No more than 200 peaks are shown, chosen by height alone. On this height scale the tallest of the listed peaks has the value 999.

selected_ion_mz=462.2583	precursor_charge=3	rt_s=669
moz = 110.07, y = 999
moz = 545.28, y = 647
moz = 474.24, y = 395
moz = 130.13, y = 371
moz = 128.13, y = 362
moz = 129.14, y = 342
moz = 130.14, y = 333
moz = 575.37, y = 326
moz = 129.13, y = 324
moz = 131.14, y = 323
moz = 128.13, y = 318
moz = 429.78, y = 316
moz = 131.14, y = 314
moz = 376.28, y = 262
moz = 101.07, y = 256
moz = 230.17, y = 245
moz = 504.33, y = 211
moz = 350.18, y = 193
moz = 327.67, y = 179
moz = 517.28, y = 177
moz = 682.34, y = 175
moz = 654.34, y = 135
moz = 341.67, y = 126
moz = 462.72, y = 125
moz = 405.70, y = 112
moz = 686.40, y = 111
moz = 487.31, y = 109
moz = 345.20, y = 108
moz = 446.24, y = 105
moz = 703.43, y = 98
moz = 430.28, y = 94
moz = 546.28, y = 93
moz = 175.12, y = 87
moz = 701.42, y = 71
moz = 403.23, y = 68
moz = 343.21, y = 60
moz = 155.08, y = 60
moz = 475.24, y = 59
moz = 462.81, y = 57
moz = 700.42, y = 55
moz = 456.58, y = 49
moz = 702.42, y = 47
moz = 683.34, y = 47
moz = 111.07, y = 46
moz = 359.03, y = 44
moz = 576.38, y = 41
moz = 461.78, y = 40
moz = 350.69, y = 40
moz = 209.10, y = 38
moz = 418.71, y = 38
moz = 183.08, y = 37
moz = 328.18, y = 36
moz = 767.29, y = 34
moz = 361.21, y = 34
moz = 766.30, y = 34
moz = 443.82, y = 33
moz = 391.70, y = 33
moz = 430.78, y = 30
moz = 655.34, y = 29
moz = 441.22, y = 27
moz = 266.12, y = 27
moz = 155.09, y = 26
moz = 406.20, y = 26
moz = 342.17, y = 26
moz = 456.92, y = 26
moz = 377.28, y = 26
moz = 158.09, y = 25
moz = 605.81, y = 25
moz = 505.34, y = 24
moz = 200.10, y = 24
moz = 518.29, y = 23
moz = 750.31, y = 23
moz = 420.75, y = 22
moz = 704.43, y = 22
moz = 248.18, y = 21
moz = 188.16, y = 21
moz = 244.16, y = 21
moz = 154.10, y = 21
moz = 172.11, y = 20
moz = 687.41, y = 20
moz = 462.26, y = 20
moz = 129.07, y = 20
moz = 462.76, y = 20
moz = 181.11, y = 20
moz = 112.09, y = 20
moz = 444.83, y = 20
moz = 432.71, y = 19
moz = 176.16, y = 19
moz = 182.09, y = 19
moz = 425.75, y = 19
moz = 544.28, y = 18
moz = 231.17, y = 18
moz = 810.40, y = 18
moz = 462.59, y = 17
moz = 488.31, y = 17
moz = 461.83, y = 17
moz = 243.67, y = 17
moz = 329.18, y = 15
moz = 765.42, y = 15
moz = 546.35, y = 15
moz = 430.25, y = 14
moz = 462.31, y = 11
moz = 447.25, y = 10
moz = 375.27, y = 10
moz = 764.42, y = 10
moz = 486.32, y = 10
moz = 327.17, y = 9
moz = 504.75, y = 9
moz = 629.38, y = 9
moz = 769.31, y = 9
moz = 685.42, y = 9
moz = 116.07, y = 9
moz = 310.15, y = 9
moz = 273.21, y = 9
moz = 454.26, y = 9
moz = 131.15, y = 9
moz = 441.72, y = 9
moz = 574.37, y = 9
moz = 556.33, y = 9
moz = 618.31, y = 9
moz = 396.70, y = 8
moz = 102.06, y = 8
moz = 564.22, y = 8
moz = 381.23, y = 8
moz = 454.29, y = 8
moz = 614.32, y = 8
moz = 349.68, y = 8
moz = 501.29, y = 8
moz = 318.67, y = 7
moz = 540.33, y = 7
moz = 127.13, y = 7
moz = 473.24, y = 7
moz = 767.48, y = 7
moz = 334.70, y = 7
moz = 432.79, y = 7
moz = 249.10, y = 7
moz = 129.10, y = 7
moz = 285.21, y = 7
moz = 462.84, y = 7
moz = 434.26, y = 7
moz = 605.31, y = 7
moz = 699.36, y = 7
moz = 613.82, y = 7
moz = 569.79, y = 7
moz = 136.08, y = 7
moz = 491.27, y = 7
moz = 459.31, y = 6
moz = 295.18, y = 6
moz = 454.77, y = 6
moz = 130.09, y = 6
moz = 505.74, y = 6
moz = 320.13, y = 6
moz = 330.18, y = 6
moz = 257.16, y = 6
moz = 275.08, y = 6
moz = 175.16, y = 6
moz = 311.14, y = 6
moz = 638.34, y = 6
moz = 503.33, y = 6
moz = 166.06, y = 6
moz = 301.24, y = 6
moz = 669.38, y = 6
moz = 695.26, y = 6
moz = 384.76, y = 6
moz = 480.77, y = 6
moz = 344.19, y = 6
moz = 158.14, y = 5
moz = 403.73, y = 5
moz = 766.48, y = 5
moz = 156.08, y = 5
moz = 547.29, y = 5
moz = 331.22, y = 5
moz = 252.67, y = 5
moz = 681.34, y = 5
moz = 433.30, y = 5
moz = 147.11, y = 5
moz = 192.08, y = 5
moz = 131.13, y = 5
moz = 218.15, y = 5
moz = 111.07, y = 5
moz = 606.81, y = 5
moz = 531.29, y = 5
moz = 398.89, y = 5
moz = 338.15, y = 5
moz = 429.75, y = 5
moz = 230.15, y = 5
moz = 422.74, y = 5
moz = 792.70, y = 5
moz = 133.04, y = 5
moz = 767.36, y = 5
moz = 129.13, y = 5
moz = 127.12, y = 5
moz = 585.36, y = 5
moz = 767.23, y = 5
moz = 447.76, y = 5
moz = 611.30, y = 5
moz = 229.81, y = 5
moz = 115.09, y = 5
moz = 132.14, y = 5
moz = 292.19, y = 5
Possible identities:
1. [TMT6plex]-DEAHQAQK[TMT6plex]	0.99
PTMs: a TMT 6/10/11-plex tag on the N-terminus and a TMT 6/10/11-plex tag on K8
Formula: C53[13C]8H99N15[15N]2O19
Calculated mass: 1383.7512 Da
Mass error: +1.3 ppm
Intensity explained: 75%
Backbone bonds with an ion: 7 of 7
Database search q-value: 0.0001
Protein: Serine/threonine-protein phosphatase 2A 56 kDa regulatory subunit gamma isoform (PPP2R5C, Q13362)
Fragment ions: immonium Q 101.07; immonium E 102.06; immonium H 110.07; immonium H isotope 111.07; reporter ion 127.12; reporter ion 127.13; reporter ion 128.13; reporter ion 128.13; reporter ion 129.13; reporter ion 129.13; reporter ion 129.14; reporter ion 130.13; reporter ion 130.14; reporter ion 131.13; reporter ion 131.14; reporter ion 131.14; reporter ion 131.15; reporter ion isotope 132.14; internal QA-CO 172.11; internal AH-CO 181.11; internal QA 200.10; internal AH 209.10; cleaved tag 230.17; cleaved tag isotope 231.17; y2-NH3++ 244.16; y2++ 252.67; internal HQ 266.12; internal EAH-H2O 320.13; internal EAH 338.15; b4++ 341.67; b4++ isotope 342.17; b1 345.20; y1 376.28; y1 isotope 377.28; b5-H2O++ 396.70; b5++ 405.70; b5++ isotope 406.20; y5++ 420.75; b6-NH3++ 432.71; b6++ 441.22; b6++ isotope 441.72; a2 446.24; a2 isotope 447.25; precursor-NH3+++ 456.58; precursor-NH3+++ isotope 456.92; precursor+++ 462.26; precursor+++ isotope 462.59; b2 474.24; b2 isotope 475.24; y2-H2O 486.32; y2-NH3 487.31; y2-NH3 isotope 488.31; y2 504.33; y2 isotope 505.34; a3 517.28; a3 isotope 518.29; b3 545.28; b3 isotope 546.28; b3 2nd isotope 547.29; y3 575.37; y3 isotope 576.38; a4 654.34; a4 isotope 655.34; b4 682.34; b4 isotope 683.34; y4-H2O 685.42; y4-NH3 686.40; y4-NH3 isotope 687.41; y4 703.43; y4 isotope 704.43; b5 810.40

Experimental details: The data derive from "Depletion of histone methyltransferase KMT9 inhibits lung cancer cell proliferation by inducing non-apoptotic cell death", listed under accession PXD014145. Sample origin: Homo sapiens. The protease here was trypsin. Precursors were fragmented using HCD; instrument: Q Exactive.